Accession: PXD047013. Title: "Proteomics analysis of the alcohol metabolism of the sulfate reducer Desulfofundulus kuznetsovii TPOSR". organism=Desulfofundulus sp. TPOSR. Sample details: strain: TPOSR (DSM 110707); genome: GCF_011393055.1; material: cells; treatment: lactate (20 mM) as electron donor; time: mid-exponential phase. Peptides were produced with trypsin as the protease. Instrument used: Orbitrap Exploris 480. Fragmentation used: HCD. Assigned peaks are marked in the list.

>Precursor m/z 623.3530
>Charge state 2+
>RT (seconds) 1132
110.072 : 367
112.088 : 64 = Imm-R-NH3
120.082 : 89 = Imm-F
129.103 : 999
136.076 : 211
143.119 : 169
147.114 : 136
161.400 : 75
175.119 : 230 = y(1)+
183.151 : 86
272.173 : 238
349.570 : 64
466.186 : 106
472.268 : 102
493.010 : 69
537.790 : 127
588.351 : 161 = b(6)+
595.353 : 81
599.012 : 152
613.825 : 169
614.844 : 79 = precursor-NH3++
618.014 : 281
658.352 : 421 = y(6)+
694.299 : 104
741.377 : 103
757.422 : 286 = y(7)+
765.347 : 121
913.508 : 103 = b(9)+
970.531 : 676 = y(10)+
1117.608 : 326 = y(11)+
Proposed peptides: {"KFGGVVPEVASR": 0.99}
Modifications: none
Molecular formula: C56H92N16O16
Theoretical neutral mass: 1244.6877 Da
Explained intensity: 39%
Bond coverage: 6 of 11
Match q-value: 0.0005